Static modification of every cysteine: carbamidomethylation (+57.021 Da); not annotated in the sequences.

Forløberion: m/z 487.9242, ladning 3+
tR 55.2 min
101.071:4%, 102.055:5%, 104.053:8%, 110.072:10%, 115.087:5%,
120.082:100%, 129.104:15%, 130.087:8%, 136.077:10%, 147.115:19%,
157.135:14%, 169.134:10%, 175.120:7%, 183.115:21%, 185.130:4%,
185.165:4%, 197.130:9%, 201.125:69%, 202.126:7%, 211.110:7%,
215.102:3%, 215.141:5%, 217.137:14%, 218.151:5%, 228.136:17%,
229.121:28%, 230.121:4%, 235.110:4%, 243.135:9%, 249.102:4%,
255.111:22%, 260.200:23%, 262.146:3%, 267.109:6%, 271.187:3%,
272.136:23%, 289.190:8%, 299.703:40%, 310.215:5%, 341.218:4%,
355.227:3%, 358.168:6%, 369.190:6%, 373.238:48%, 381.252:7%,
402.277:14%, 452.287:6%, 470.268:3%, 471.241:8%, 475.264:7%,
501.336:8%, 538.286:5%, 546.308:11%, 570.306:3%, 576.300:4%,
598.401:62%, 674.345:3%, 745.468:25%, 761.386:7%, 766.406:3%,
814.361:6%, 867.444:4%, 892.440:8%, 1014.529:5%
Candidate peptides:
- DIELVMSQANVSR - 90%
Molecular formula: C60H104N18O22S
Calculated mass: 1460.7293 Da
Bonds covered: 9 of 12
Source protein: Nascent polypeptide-associated complex subunit alpha (NACA, Q13765)
Precursor neutral mass: 1460.751 Da
Order taken from the database: D1-I2, E3-L4, N10-V11
Labelled peaks: a2 201.125, b2 229.121, y5 546.308, b4 471.241, y8 892.440, M immonium 104.053, b2-18 211.110, y1 175.120, y4 475.264, y7 761.386, E immonium 102.055, Q immonium 101.071, y2 262.146, y6 674.345, b5 570.306

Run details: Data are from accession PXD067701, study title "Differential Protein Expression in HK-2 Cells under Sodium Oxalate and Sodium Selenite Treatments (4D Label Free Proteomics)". The biological material was derived from Homo sapiens. The sample: strain: HK-2; material: cells. Protease for the digest: trypsin. Acquisition details: instrument Q Exactive, fragmentation HCD.